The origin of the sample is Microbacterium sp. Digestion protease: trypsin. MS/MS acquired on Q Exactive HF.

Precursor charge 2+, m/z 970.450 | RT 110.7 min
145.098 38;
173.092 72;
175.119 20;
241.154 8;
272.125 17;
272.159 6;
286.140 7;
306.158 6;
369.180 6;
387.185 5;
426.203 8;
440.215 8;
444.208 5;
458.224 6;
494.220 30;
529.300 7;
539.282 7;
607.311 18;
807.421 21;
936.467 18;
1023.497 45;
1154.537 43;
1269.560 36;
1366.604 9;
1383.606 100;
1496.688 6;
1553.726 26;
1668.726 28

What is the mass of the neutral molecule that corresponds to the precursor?
In daltons, 1938.885, from (m/z − 1.00728) × 2.

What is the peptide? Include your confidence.
1. TAVDGINDMSESLLGMMR (0.99)

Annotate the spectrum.
175.119 -> y1, 306.158 -> y2, 494.220 -> y4, 607.311 -> y5, 807.421 -> y7, 936.467 -> y8, 1023.497 -> y9, 1154.537 -> y10, 1269.560 -> y11, 1383.606 -> y12, 1496.688 -> y13, 1553.726 -> y14, 1668.726 -> y15, 173.092 -> b2, 272.159 -> b3, 387.185 -> b4, 444.208 -> b5, 369.180 -> b4-H2O, 426.203 -> b5-H2O, 539.282 -> b6-H2O, 145.098 -> a2, 272.125 -> internal-VDG, 286.140 -> internal-AVD

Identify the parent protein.
WXG100 family type VII secretion target (F6W70_12220, A0AAD3X157, Microbacterium maritypicum), residues 66 to 83 (other genes whose proteins hold it: 2).

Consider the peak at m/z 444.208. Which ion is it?
The peak at m/z 444.208 belongs to b5, i.e. the first 5 residues (TAVDG), charge 1+.